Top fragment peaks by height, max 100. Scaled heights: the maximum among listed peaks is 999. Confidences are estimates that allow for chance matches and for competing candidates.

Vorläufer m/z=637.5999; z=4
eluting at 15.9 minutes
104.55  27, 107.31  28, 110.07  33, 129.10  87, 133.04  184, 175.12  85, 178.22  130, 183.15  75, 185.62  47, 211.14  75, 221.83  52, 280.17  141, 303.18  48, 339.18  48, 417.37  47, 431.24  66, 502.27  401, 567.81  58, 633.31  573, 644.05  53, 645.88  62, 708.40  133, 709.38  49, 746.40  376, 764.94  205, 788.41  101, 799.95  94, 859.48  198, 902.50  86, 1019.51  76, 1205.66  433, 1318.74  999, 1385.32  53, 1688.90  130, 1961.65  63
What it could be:
1) LKDALLDHDLALPLC[Carbamidomethyl]LLMAQQR [very strong]
PTMs: carbamidomethylation on C15
Bond coverage: 12 of 21
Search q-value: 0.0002
Observed mass: 2546.370 Da
Order not fixed by the main ion series: L1-L10
Ions assigned: 110.07 [imm(H)] | 133.04 [imm(C(cam))] | 175.12 [y1] | 183.15 [internal-LP-28] | 211.14 [internal-LP] | 303.18 [y2] | 431.24 [y3] | 502.27 [y4] | 567.81 [b10^2] | 633.31 [y5] | 708.40 [b13^2] | 746.40 [y6] | 764.94 [b14^2] | 859.48 [y7] | 1019.51 [y8] | 1205.66 [b11] | 1318.74 [b12] | 1688.90 [b15]

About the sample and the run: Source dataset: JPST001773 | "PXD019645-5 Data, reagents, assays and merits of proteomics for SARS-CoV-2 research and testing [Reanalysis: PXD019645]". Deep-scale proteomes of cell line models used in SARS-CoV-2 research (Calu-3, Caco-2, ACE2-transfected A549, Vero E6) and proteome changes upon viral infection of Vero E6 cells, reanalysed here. The digest was prepared with trypsin. The instrument used was Orbitrap Fusion Lumos.